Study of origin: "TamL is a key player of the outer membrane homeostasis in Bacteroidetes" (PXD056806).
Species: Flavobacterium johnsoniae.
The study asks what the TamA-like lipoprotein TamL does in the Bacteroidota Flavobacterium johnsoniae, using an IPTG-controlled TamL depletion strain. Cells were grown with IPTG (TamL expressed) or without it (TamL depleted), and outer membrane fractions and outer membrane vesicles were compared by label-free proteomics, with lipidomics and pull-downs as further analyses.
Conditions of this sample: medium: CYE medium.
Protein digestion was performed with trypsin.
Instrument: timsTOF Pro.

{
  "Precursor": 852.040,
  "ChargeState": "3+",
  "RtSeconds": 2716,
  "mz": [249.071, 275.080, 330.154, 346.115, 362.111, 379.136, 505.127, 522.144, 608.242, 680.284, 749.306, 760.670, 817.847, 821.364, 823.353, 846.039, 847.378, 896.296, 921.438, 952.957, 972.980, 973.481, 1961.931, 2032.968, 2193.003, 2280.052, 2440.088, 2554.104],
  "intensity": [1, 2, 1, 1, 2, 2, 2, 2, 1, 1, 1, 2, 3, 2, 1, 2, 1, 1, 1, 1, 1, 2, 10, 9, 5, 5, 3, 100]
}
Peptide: GGC(cam)SC(cam)AGTYGHYLLHVDQETSNK
Reliability: probable
Close rivals: none
Modifications: carbamidomethylation on C3 and carbamidomethylation on C5 | Chemical formula: C106H160N32O38S2 | Calculated mass: 2553.1013 Da | Share of listed intensity explained: 89% | Backbone bonds with an ion: 9 of 22 | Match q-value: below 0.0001 | Neutral mass: 2553.098 Da
Fragment assignments:
  2554.104 parent
  1961.931 y17
  2032.968 y18
  2193.003 y19
  2280.052 y20
  2440.088 y21
  817.847 b15 2+
  275.080 b3
  846.039 parent-H2O 3+
  821.364 y7
  522.144 b5
  362.111 b4
  952.957 y16 2+
  896.296 b9-H2O
  749.306 b14 2+